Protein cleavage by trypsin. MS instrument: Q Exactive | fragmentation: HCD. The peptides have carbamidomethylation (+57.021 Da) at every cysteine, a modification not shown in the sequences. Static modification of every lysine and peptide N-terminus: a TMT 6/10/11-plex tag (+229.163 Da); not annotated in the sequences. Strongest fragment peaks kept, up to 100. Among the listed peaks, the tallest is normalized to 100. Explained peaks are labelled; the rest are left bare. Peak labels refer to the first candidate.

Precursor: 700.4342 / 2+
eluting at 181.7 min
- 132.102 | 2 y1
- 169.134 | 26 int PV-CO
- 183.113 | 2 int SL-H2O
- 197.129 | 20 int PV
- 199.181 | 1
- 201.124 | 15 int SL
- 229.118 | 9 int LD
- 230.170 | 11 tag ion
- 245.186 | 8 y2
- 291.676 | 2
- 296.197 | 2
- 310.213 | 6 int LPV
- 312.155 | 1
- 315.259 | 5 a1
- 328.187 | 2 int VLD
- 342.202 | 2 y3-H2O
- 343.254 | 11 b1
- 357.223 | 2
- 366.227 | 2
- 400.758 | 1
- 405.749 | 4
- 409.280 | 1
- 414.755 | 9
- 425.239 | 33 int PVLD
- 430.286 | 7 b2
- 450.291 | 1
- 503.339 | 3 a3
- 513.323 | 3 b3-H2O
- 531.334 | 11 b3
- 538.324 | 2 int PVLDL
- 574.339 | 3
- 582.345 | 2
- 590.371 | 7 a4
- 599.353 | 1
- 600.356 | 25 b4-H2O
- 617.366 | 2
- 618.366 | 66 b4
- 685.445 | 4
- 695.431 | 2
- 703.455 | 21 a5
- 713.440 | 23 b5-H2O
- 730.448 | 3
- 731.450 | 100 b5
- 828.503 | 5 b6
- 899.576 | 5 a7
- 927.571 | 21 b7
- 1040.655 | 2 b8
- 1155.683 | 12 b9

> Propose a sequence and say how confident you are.
1. ISTSLPVLDLI (almost certain)